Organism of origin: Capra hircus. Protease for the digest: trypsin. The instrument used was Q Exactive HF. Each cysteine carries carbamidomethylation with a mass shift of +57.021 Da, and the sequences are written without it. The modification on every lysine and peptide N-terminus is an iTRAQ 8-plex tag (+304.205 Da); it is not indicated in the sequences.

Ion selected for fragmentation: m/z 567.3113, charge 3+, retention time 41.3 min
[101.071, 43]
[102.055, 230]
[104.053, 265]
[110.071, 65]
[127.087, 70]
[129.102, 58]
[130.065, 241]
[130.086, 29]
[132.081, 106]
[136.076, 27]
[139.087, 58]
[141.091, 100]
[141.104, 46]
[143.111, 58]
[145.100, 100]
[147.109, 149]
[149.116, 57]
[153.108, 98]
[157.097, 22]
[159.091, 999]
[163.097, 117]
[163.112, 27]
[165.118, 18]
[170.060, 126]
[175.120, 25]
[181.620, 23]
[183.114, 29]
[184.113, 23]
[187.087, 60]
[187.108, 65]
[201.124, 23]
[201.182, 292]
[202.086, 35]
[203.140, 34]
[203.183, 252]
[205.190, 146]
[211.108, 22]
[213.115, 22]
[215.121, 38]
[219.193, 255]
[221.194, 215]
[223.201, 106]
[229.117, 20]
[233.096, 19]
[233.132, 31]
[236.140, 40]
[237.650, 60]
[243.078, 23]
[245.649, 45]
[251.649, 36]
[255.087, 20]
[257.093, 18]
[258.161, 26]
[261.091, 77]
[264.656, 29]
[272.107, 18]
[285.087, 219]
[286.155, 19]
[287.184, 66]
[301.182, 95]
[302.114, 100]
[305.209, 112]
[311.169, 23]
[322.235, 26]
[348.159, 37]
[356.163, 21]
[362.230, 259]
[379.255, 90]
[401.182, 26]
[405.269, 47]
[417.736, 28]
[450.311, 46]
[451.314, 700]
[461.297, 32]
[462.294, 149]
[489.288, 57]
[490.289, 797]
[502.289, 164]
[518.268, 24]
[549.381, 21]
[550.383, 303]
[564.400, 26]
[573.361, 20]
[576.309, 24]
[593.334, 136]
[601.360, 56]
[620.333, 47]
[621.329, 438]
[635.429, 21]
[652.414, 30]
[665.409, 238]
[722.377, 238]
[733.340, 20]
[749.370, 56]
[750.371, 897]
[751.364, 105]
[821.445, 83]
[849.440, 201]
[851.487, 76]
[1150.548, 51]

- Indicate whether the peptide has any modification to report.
  No modifications to list.

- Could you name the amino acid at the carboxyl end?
  K, lysine.

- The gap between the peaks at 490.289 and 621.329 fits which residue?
  Gap: 131.040 | Match: methionine (M) | Residue mass: 131.040

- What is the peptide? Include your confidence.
  * GQMEVWDVK 0.99

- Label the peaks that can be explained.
  159.091 (immonium W) | 750.371 (b4) | 490.289 (b2) | 451.314 (y1) | 621.329 (b3) | 550.383 (y2) | 104.053 (immonium M) | 362.230 (b1) | 665.409 (y3) | 722.377 (a4) | 102.055 (immonium E) | 849.440 (b5) | 462.294 (a2) | 593.334 (a3) | 305.209 (tag ion) | 302.114 (int. WD) | 821.445 (a5) | 261.091 (int. ME) | 851.487 (y4) | 1150.548 (b7) | 101.071 (immonium Q) | 417.736 (y4-NH3^2+) | 401.182 (int. VWD) | 258.161 (int. VW-CO) | 201.124 (int. EV-CO) | 243.078 (int. ME-H2O) | 211.108 (int. EV-H2O) | 229.117 (int. EV) | 733.340 (b4-NH3) | 233.096 (int. ME-CO) | 286.155 (int. VW)

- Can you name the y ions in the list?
  y1, y2, y3 and y4.

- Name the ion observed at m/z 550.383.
  The peak at m/z 550.383 is the ion y2, which here means the last 2 residues (VK), charge 1+.